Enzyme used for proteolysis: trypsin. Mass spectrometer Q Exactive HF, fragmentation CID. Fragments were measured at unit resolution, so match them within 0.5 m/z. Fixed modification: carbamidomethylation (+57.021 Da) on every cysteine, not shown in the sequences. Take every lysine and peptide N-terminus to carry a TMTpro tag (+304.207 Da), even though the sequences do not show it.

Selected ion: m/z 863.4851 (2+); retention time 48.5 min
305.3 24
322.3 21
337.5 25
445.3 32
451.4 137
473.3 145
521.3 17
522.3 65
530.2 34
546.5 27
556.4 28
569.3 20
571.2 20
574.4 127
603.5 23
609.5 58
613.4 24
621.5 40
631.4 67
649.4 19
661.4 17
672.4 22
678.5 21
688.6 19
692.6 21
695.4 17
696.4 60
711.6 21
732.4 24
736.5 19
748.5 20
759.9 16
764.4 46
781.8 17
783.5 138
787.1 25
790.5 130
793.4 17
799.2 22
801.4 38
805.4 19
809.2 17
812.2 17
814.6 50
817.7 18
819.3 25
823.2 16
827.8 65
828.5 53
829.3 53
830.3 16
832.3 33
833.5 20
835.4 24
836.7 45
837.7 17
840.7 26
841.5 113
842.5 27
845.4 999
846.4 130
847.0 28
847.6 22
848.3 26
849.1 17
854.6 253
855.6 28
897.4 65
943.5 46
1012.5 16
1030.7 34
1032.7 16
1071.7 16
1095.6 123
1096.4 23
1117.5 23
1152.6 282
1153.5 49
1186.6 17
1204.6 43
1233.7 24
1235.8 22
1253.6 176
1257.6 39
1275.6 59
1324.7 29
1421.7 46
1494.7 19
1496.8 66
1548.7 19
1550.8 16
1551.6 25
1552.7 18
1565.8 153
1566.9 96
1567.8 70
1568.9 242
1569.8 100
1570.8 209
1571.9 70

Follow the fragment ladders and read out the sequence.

The precursor's neutral mass is 1724.956 Da, given m/z 863.4851 and charge 2+.

The y series is read from the C-terminus and starts from water plus a proton (19.018):
y1 451.4: +432.4 = K(+304.21)
y2 522.3: +70.9 = A
y3 609.5: +87.2 = S
y4 696.4: +86.9 = S
y5 783.5: +87.1 = S
y6 897.4: +113.9 = N
y8 1095.6: +198.2 = a gap, perhaps P + T, or V + V
y9 1152.6: +57.0 = G
y10 1253.6: +101.0 = T
y11 1324.7: +71.1 = A
Last y ion to MH+: 401.3 = P with the terminal +304.21

b series (read from the N-terminus; start 1.007, a proton):
b2 473.3: +472.3 = a gap, perhaps A + P, after taking off the terminal +304.21
b3 574.4: +101.1 = T
b4 631.4: +57.0 = G
b? 943.5: +312.1 = tentatively R + R
b? 1030.7: +87.2 = S
b? 1117.5: +86.8 = S
b? 1204.6: +87.1 = S
b? 1275.6: +71.0 = A
Mass difference, last b ion to MH+ minus H2O: 432.4 = K(+304.21)

The steps fix PATG(198.2 Da)NSSSAK, where a mass stands for residues that they leave open.

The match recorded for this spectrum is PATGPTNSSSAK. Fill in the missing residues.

- PT: calculated 198.100, observed 198.2
The peptide's calculated mass is 1724.955 Da.

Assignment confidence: 0.99
Matched peaks: 451.4 -> y1, 522.3 -> y2, 609.5 -> y3, 696.4 -> y4, 783.5 -> y5, 897.4 -> y6, 1095.6 -> y8, 1152.6 -> y9, 1253.6 -> y10, 1324.7 -> y11, 473.3 -> b2, 574.4 -> b3, 631.4 -> b4, 943.5 -> b7, 1030.7 -> b8, 1117.5 -> b9, 1204.6 -> b10, 1275.6 -> b11, 678.5 -> y4-H2O, 556.4 -> b3-H2O, 613.4 -> b4-H2O, 1186.6 -> b10-H2O, 1257.6 -> b11-H2O, 445.3 -> a2, 603.5 -> a4, 854.6 -> p-H2O^2, 1096.4 -> y8 13C, 1153.5 -> y9 13C